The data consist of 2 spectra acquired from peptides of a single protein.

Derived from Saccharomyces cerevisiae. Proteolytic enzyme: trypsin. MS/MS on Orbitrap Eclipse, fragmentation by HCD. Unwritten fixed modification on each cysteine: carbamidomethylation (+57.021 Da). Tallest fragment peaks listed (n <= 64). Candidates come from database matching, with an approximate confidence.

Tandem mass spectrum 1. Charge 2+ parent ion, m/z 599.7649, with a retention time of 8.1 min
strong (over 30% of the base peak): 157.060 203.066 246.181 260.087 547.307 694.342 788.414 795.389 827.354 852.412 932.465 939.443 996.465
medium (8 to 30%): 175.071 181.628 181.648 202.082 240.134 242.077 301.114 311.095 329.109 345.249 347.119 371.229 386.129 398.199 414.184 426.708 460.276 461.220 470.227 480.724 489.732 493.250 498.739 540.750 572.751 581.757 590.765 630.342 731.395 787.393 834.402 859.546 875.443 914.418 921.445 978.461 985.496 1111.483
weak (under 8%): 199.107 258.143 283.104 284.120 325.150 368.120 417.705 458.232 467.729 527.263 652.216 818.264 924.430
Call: SN(deam)GSGTM(ox)SDVVK (95%)
Fragment ions:
175.07,a2
202.08,internal GSG
203.07,b2
242.08,b3-H2O
246.18,y2
260.09,b3
329.11,b4-H2O
345.25,y3
347.12,b4
386.13,b5-H2O
398.20,y7++
417.71,y8-H2O++
426.71,y8++
460.28,y4
461.22,y9-H2O++
470.23,y9++
489.73,y10-H2O++
498.74,y10++
547.31,y5
590.77,precursor-H2O++
630.34,y6-CH4SO
694.34,y6
731.40,y7-CH4SO
788.41,y8-CH4SO
795.39,y7
834.40,y8-H2O
852.41,y8
875.44,y9-CH4SO
932.47,y10-CH4SO
939.44,y9
978.46,y10-H2O
996.47,y10
1111.48,y11

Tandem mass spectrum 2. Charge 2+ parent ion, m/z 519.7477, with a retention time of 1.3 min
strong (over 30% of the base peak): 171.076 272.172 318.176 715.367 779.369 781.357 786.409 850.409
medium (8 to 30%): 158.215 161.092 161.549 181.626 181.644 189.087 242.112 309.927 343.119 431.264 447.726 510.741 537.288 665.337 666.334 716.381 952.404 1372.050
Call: STANM(ox)SLGGGK (99%)
Fragment ions:
161.09,a2
171.08,b2-H2O
189.09,b2
242.11,b3-H2O
318.18,y4
431.26,y5
510.74,precursor-H2O++
665.34,y7
779.37,y8
786.41,y9-CH4SO
850.41,y9

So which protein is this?
Cerevisin (PRB1, P09232).

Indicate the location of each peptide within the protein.
SNGSGTMSDVVK (386-397), STANMSLGGGK (420-430).

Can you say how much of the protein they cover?
4%, that is 23 of 635 residues.